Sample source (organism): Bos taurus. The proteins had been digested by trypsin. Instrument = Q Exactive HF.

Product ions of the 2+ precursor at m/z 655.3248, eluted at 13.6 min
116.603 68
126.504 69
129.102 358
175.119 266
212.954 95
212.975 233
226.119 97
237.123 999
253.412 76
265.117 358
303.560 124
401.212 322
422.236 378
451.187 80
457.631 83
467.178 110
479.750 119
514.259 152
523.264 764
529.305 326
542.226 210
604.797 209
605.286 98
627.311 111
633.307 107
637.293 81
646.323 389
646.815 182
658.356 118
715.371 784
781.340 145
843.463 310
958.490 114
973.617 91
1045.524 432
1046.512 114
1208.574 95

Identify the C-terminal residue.
R (arginine).

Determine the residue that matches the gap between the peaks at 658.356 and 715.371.
That is a gap of 57.015, so it matches glycine (G) (residue mass 57.021).

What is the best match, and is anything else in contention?
TYSDKGEKPER, very high, 99%

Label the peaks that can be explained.
a2 (237.123), y6 (715.371), y9 2+ (523.264), y9 (1045.524), precursor-H2O 2+ (646.323), y7 2+ (422.236), b2 (265.117), y4 (529.305), y3 (401.212), y7 (843.463), y1 (175.119), y10 2+ (604.797), precursor-NH3 2+ (646.815), y9-H2O 2+ (514.259), b7 (781.340), y8 2+ (479.750), y5 (658.356), y8 (958.490), b4 (467.178), y10 (1208.574)

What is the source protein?
4-hydroxyphenylpyruvate dioxygenase (HPD, Q5EA20), residues 3 to 13.

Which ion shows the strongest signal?
Ion a2 is the peak at m/z 237.123: the first 2 residues (TY), charge 1+, minus CO.

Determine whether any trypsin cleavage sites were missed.
missed=1; after K5.

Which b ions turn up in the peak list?
b2, b4 and b7.